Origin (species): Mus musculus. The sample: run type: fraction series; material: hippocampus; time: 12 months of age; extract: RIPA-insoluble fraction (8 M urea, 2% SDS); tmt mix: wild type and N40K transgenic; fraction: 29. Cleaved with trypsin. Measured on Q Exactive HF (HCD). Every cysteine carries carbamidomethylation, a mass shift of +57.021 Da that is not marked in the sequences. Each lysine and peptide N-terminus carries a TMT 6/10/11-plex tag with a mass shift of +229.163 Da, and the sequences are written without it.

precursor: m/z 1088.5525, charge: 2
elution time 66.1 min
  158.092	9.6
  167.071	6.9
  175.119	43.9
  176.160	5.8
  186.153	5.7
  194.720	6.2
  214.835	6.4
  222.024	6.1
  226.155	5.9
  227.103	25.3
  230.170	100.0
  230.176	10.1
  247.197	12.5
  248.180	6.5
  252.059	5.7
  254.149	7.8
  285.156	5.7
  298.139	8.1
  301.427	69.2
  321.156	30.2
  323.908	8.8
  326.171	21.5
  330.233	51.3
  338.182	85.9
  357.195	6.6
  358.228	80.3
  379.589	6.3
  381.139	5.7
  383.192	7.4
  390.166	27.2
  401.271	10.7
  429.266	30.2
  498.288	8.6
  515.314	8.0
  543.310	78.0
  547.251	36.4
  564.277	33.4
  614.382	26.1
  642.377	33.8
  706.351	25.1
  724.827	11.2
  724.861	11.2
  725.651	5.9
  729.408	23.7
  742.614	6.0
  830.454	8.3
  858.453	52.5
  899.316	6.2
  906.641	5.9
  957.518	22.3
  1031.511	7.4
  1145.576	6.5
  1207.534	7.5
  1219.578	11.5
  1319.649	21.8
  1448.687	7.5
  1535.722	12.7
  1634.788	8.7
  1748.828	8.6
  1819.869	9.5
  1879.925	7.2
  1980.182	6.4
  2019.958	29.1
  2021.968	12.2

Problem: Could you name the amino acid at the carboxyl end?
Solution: The residue is arginine (R).

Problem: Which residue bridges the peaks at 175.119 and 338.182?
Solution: Measured gap 163.063 versus residue mass 163.063: a match to tyrosine (Y).

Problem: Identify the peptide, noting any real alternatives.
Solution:
  QANVSEVMGPVEAAPEYR (confidence 99%)

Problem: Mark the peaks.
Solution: 230.170 is whole tag, 338.182 is y2, 358.228 is b1, 543.310 is b3, 858.453 is b6, 330.233 is a1, 175.119 is y1, 547.251 is y4-NH3, 642.377 is b4, 564.277 is y4, 429.266 is b2, 321.156 is y2-NH3, 390.166 is int(PEY), 614.382 is a4, 227.103 is int(PE), 706.351 is y6, 729.408 is b5, 957.518 is b7, 326.171 is int(PVE), 1219.578 is y11, 401.271 is a2, 158.092 is y1-NH3, 830.454 is a6, 298.139 is int(APE), 515.314 is a3, 254.149 is int(GPV), 383.192 is int(GPVE), 1031.511 is y9, 1145.576 is b9, 285.156 is int(ANV)

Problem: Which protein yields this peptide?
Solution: U4/U6 small nuclear ribonucleoprotein Prp31 (Prpf31, Q8CCF0), residues 74 to 91.

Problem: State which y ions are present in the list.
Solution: y1, y2, y4, y6, y9 and y11.

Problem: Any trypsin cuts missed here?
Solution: Missed sites: 0.

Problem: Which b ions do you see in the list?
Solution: b1, b2, b3, b4, b5, b6, b7 and b9.